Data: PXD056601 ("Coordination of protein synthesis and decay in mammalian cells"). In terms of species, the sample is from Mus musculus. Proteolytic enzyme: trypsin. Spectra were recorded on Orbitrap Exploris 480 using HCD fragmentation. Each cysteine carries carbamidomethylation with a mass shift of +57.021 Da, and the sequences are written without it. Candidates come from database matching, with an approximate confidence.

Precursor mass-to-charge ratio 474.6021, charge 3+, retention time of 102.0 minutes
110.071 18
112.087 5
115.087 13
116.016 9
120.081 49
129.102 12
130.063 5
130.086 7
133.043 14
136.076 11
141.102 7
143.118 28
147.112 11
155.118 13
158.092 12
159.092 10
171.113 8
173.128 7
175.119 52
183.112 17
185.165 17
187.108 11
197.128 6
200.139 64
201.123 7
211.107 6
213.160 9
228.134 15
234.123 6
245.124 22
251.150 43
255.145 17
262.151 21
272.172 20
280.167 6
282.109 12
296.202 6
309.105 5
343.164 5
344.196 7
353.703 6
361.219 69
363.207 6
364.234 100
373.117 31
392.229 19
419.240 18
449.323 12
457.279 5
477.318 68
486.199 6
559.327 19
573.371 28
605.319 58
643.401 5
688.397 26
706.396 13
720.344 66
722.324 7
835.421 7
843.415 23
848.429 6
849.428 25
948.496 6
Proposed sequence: LHLLPCDVLVSR (very strong, 99%)
Elemental formula: C63H108N18O17S
Calculated monoisotopic mass: 1420.7861 Da
Precursor mass error: -1.1 ppm
Backbone bonds with an ion: 10 of 11
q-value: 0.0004
Species: Mus musculus
Assignments:
- imm H, 110.071
- imm R-NH3, 112.087
- imm C(cam), 133.043
- y1-NH3, 158.092
- y1, 175.119
- int(VL-CO), 185.165
- int(VS), 187.108
- int(VL), 213.160
- y2-NH3, 245.124
- b2, 251.150
- y2, 262.151
- y3-NH3, 344.196
- y3, 361.219
- b3, 364.234
- int(PCD), 373.117
- a4, 449.323
- y4-NH3, 457.279
- b4, 477.318
- int(LPCD), 486.199
- y5, 573.371
- y6, 688.397
- y7, 848.429
- b7, 849.428
- b8, 948.496